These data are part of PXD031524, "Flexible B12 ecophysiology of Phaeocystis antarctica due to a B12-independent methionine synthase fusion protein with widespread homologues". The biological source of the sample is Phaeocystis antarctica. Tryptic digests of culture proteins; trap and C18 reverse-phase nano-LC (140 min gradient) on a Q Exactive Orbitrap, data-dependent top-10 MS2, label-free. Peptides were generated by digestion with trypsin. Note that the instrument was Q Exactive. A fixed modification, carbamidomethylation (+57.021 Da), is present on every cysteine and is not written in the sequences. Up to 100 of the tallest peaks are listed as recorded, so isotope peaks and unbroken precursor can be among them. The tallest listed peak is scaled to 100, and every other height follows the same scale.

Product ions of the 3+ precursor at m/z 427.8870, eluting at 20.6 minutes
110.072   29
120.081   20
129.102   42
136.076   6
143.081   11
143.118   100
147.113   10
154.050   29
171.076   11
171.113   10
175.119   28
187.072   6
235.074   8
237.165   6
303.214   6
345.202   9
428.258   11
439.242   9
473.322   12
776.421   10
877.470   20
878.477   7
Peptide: AVSM[+15.9949]TSTDGLKR
Match confidence: almost certain, 99%
Lower-ranked matches: none
Chemical formula: C51H92N16O20S
Explained intensity: 56%
Backbone bonds with an ion: 7 of 11
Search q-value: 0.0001
Source protein: ATP synthase subunit beta (atpB, G9FI98)
Residues: 60-71
Protein's organism: Phaeocystis antarctica
Observed mass: 1280.639 Da
Marked peaks: a2 = 143.118 | y1 = 175.119 | y8 = 877.470 | y4 = 473.322 | y7 = 776.421 | b2 = 171.113 | y8++ = 439.242 | y6++ = 345.202 | internal-SM[+15.9949] = 235.074 | y8 13C = 878.477 | y2 = 303.214 | y4++ = 237.165